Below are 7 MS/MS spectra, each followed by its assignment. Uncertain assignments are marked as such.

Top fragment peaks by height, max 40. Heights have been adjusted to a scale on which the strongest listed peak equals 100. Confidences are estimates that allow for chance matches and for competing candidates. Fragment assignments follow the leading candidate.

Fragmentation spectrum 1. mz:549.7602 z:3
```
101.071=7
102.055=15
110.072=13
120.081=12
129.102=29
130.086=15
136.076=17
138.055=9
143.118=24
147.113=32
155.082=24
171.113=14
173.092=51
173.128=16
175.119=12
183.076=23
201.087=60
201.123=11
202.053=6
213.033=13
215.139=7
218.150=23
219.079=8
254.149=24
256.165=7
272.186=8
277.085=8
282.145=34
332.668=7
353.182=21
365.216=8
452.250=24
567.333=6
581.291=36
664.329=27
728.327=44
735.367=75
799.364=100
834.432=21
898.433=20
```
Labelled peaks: none made
Top hit: unidentified

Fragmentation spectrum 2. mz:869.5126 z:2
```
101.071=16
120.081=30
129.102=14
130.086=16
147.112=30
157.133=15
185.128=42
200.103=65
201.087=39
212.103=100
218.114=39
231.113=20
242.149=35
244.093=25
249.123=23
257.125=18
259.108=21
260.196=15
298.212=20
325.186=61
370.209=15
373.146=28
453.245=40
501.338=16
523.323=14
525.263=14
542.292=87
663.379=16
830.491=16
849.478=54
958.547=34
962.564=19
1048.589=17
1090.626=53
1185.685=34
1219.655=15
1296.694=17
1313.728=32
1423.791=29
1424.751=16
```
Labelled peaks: none made
Top hit: no reliable match

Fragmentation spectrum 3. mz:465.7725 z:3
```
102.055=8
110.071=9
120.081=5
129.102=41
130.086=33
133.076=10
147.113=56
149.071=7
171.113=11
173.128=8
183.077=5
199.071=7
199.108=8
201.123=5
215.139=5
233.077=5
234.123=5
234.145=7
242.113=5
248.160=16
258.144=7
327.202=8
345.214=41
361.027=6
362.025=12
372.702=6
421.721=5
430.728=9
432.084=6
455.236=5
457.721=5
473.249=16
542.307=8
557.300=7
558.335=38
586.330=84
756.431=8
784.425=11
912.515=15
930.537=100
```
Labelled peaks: none made
Top hit: no peptide assigned

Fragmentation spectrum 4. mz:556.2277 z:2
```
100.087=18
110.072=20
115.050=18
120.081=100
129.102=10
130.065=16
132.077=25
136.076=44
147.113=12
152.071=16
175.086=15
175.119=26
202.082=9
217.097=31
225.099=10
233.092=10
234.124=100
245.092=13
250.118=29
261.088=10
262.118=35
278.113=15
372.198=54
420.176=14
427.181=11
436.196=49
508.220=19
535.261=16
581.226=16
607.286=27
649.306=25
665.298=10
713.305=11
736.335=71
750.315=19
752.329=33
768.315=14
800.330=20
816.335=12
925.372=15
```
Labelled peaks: none made
Top hit: no confident match

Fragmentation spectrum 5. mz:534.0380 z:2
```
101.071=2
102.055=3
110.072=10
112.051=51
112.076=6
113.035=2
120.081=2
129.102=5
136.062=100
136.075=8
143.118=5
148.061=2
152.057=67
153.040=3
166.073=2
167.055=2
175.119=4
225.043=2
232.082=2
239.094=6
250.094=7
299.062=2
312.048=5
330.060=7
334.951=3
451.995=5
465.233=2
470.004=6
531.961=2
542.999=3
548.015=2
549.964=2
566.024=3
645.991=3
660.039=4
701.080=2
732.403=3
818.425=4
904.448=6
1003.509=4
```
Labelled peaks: none made
Top hit: unassigned

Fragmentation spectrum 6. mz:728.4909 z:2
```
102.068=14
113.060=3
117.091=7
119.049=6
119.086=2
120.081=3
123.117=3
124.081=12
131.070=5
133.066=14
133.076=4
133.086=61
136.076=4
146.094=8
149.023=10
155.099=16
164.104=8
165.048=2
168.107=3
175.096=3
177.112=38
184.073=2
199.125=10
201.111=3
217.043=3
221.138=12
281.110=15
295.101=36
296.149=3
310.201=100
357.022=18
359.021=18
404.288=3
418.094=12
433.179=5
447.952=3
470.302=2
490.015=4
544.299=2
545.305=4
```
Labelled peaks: none made
Top hit: no confident match

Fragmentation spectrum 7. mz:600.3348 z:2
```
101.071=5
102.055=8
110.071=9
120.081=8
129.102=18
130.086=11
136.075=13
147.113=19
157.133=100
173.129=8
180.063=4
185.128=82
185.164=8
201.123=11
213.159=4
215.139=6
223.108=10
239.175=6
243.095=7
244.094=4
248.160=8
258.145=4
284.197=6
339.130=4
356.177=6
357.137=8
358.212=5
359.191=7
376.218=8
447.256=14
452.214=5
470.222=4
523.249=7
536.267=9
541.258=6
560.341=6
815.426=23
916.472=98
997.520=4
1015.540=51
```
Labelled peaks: none made
Top hit: no reliable match

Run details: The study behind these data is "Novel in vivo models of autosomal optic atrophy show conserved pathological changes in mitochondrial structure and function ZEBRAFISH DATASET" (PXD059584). Source species: Danio rerio. Proteins were subjected to digestion with trypsin. Acquisition was done on Q Exactive. Note that fragments of known charge are reported as if singly charged.